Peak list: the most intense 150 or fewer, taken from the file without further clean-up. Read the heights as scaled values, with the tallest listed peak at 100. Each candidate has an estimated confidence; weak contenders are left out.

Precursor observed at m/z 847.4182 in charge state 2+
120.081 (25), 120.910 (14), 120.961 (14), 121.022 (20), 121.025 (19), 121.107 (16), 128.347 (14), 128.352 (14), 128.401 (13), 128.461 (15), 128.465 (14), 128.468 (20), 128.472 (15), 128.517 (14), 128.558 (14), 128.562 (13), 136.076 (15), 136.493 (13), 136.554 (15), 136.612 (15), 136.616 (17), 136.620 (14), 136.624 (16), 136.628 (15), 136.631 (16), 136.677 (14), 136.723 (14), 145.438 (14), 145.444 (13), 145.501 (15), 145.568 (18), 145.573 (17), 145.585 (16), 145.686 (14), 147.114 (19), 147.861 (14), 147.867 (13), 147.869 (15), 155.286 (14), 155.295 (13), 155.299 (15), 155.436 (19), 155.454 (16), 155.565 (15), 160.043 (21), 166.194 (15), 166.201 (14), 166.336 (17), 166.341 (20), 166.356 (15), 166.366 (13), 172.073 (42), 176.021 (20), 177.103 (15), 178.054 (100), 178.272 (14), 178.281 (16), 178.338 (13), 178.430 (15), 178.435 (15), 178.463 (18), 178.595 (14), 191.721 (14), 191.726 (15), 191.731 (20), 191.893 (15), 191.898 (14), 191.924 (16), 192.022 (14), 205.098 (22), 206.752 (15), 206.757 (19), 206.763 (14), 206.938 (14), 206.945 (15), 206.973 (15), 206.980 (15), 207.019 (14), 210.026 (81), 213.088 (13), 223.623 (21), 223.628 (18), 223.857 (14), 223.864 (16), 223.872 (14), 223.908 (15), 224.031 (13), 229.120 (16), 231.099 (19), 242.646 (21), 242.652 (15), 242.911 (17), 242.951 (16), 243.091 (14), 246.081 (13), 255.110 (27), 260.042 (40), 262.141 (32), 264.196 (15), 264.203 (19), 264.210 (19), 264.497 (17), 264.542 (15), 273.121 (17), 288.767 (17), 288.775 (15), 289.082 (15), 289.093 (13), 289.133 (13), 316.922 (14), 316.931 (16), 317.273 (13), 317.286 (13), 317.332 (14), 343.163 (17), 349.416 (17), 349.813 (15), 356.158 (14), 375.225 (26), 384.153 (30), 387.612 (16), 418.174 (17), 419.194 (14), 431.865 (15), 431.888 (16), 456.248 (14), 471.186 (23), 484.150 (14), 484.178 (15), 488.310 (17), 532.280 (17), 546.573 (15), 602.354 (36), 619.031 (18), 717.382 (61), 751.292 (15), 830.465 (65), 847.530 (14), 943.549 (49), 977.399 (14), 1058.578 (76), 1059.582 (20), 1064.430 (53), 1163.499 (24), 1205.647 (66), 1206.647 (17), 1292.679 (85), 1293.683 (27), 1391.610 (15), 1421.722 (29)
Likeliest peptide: (+57.02)-GGTESFDLLDNLLDK (prob. 65%)
Precursor neutral mass: 1692.822 Da
Assignments: 120.081 (immonium F), 147.114 (y1+), 172.073 (b2+), 255.110 (b3-H2O+), 262.141 (y2+), 273.121 (b3+), 343.163 (internal LDN), 375.225 (y3+), 384.153 (b4-H2O+), 456.248 (internal LLDN), 471.186 (b5-H2O+), 488.310 (y4+), 602.354 (y5+), 717.382 (y6+), 751.292 (b7+), 830.465 (y7+), 943.549 (y8+), 1058.578 (y9+), 1059.582 (y9+ isotope), 1205.647 (y10+), 1206.647 (y10+ isotope), 1292.679 (y11+), 1293.683 (y11+ isotope), 1421.722 (y12+)

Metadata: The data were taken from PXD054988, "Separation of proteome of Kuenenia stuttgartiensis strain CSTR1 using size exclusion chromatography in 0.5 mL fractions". The analysed material came from Candidatus Kuenenia stuttgartensis. Recorded for this sample: run type: fraction series; strain: CSTR1; material: cell extract; extract: size exclusion fraction F3 (0.5 mL); fraction: F3. Proteolytic enzyme: trypsin. Instrument: Orbitrap Fusion, HCD.